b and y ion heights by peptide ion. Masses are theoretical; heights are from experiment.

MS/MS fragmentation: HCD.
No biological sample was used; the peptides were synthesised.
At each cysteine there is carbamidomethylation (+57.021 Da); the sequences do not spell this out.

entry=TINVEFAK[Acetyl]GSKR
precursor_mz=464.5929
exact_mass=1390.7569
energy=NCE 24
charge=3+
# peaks
589.320, 100 = y10^2 | 482.764, 12 = y8^2 | 532.298, 12 = y9^2 | 215.139, 11 = b2 | 964.521, 6 = y8 | 418.243, 4 = y7^2
645.862, 4 = y11^2 | 835.478, 4 = y7 | 329.182, 3 = b3 | 447.267, 3 = y4 | 688.410, 3 = y6 | 617.373, 2 = y5

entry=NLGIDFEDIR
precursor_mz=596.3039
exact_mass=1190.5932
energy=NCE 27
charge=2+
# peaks
964.473, 100 = y8 | 794.368, 47 = y6 | 228.134, 41 = b2 | 285.156, 26 = b3 | 288.203, 19 = y2 | 679.341, 14 = y5
907.452, 14 = y7 | 532.273, 5 = y4 | 398.240, 4 = b4 | 539.282, 4 = y9^2 | 175.119, 3 = y1 | 403.230, 3 = y3
513.267, 1 = b5

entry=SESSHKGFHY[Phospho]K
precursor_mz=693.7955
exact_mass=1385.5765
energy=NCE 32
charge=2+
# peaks
390.142, 100 = y2 | 731.291, 98 = y5 | 585.758, 71 = y9^2 | 859.386, 52 = y6 | 620.743, 49 = b10^2 | 656.300, 43 = b6
997.449, 43 = b9 | 499.228, 41 = b9^2 | 217.082, 33 = b2 | 860.390, 32 = b8 | 527.201, 31 = y3 | 498.726, 28 = y7^2
528.205, 25 = b5 | 996.445, 24 = y7 | 1170.509, 22 = y9 | 542.242, 20 = y8^2 | 430.197, 14 = y6^2 | 674.270, 14 = y4
147.113, 11 = y1 | 1083.477, 11 = y8 | 304.114, 10 = b3 | 391.146, 10 = b4 | 1240.478, 7 = b10

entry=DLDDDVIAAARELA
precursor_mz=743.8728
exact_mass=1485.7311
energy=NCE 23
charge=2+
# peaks
814.478, 100 = y8 | 701.394, 96 = y7 | 673.268, 85 = b6 | 630.357, 63 = y6 | 559.320, 44 = y5 | 642.807, 44 = b12^2
786.352, 44 = b7 | 699.349, 30 = b13^2 | 1284.607, 30 = b12 | 574.199, 26 = b5 | 488.283, 22 = y4 | 857.389, 22 = b8
229.118, 19 = b2 | 913.547, 19 = y9 | 1028.573, 19 = y10 | 578.286, 15 = b11^2 | 928.426, 15 = b9 | 344.145, 11 = b3

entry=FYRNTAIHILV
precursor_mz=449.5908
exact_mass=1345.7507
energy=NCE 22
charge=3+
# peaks
502.259, 100 = b8^2 | 558.801, 100 = b9^2 | 615.343, 64 = b10^2 | 600.348, 31 = y10^2 | 118.086, 30 = y1 | 594.397, 20 = y5
231.170, 16 = y2 | 518.817, 15 = y9^2 | 377.188, 9 = b6^2 | 341.669, 7 = b5^2 | 665.434, 7 = y6 | 866.452, 7 = b7
581.283, 4 = b4 | 682.331, 4 = b5 | 291.145, 3 = b4^2 | 481.313, 3 = y4 | 753.368, 3 = b6 | 311.139, 2 = b2
344.254, 2 = y3 | 383.745, 2 = y7^2 | 1003.511, 2 = b8

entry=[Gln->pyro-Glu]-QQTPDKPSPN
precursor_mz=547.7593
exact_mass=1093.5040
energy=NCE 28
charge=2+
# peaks
377.690, 100 = y7^2 | 754.373, 97 = y7 | 230.114, 71 = y2 | 240.098, 44 = b2 | 428.214, 36 = y8^2 | 341.146, 34 = b3
865.405, 19 = b8 | 414.198, 18 = y4 | 657.320, 14 = y6 | 855.421, 10 = y8 | 542.293, 9 = y5

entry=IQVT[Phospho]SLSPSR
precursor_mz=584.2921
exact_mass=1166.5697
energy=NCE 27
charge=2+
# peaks
242.150, 100 = b2 | 926.434, 57 = y8 | 446.236, 52 = y4 | 359.204, 36 = y3 | 559.320, 27 = y5 | 646.352, 25 = y6
341.218, 22 = b3 | 827.366, 22 = y7 | 527.750, 20 = y9^2 | 463.721, 5 = y8^2 | 809.380, 5 = b7 | 175.119, 4 = y1
722.348, 4 = b6 | 609.264, 3 = b5 | 262.151, 2 = y2

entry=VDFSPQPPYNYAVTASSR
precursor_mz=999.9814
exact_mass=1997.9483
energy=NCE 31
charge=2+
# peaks
663.328, 100 = y12^2 | 1325.648, 62 = y12 | 1228.596, 12 = y11 | 1550.760, 11 = y14 | 449.203, 9 = b4 | 521.268, 9 = y5
362.171, 6 = b3 | 674.314, 5 = b6 | 691.373, 5 = y7 | 215.103, 4 = b2 | 349.183, 4 = y3 | 775.884, 4 = y14^2
854.437, 4 = y8 | 968.480, 4 = y9 | 420.220, 3 = y4 | 614.801, 3 = y11^2 | 620.336, 3 = y6 | 546.256, 2 = b5
1131.543, 2 = y10 | 1453.707, 2 = y13 | 262.151, 1 = y2 | 819.400, 1 = y15^2

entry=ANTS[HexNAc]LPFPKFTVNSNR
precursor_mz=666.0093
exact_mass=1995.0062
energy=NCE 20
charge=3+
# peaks
653.838, 100 = b10^2 | 905.970, 51 = y14^2 | 753.896, 29 = b12^2 | 710.391, 26 = y12^2 | 855.446, 22 = y13^2 | 1306.690, 14 = y11
287.135, 12 = b3 | 531.788, 8 = y9^2 | 490.237, 4 = y4 | 589.305, 4 = y5 | 605.322, 3 = y10^2 | 690.353, 3 = y6

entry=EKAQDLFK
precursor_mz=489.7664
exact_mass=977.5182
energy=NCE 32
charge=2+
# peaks
721.388, 100 = y6 | 147.113, 42 = y1 | 294.181, 38 = y2 | 407.265, 23 = y3 | 522.292, 23 = y4 | 425.245, 20 = y7^2
650.351, 19 = y5 | 329.182, 6 = b3 | 572.267, 4 = b5 | 258.145, 3 = b2 | 685.352, 3 = b6 | 832.420, 2 = b7
849.483, 2 = y7

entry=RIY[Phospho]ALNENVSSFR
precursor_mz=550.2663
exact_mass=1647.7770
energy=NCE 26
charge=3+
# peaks
496.251, 100 = y4 | 584.259, 52 = b4 | 697.343, 50 = b5 | 811.386, 31 = b6 | 709.363, 28 = y6 | 595.320, 27 = y5
409.219, 24 = y3 | 470.718, 16 = b7^2 | 577.274, 16 = b9^2 | 1054.472, 16 = b8 | 940.429, 12 = b7 | 838.405, 10 = y7
406.197, 6 = b6^2 | 322.187, 5 = y2 | 527.740, 5 = b8^2 | 513.222, 4 = b3 | 175.119, 3 = y1 | 952.448, 3 = y8
349.175, 2 = b5^2 | 355.185, 2 = y6^2